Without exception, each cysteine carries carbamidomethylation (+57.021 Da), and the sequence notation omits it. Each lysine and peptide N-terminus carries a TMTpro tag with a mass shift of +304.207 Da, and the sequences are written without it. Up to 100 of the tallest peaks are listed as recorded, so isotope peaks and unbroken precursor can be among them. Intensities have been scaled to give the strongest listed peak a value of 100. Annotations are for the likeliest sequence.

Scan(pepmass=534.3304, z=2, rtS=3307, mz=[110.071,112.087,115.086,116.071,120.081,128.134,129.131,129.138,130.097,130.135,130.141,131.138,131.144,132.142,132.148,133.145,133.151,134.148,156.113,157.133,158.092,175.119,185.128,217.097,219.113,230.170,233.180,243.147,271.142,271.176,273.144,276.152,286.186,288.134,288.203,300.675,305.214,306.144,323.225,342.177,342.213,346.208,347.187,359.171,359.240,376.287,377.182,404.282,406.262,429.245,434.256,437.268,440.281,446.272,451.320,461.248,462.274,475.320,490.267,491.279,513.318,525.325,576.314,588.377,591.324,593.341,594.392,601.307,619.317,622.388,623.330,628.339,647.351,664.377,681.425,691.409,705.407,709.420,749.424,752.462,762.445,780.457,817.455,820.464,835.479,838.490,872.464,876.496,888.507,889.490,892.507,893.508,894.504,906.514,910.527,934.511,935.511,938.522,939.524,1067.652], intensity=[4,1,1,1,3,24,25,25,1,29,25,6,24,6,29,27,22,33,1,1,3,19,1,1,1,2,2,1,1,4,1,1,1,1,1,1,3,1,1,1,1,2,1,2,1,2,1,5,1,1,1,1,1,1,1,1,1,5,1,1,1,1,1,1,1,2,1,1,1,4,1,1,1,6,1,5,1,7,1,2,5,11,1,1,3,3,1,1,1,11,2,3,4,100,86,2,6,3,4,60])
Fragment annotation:
175.119	y1
288.203	y2
359.240	y3
446.272	y4
593.341	y5
664.377	y6
404.282	b1
475.320	b2
622.388	b3
709.420	b4
780.457	b5
158.092	y1-17
271.176	y2-17
342.213	y3-17
429.245	y4-17
576.314	y5-17
647.351	y6-17
691.409	b4-18
762.445	b5-18
376.287	a1
594.392	a3
681.425	a4
752.462	a5
525.325	parent-18^2+
1067.652	parent
288.134	AFS-18 internal
306.144	AFS internal
377.182	AFSA internal
112.087	imm(R-17)
120.081	imm(F)
305.214	cleaved tag
128.134	reporter ion
129.131	reporter ion
129.138	reporter ion
130.135	reporter ion
130.141	reporter ion
131.138	reporter ion
131.144	reporter ion
132.142	reporter ion
132.148	reporter ion
133.145	reporter ion
133.151	reporter ion
134.148	reporter ion
Sequence: VAFSALR (fair, 80%); or VAFSAIR (speculative, 15%)
Measured neutral mass: 1066.646 Da

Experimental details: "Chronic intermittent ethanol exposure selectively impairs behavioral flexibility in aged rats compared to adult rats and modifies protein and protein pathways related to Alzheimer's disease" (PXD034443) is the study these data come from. The origin of the sample is Rattus norvegicus. Experimental condition: material: hippocampus; time: aged (70 weeks old at start); tmt mix: ethanol gavage and water gavage rats; fraction: 14. Enzyme: trypsin. Instrument = Q Exactive HF.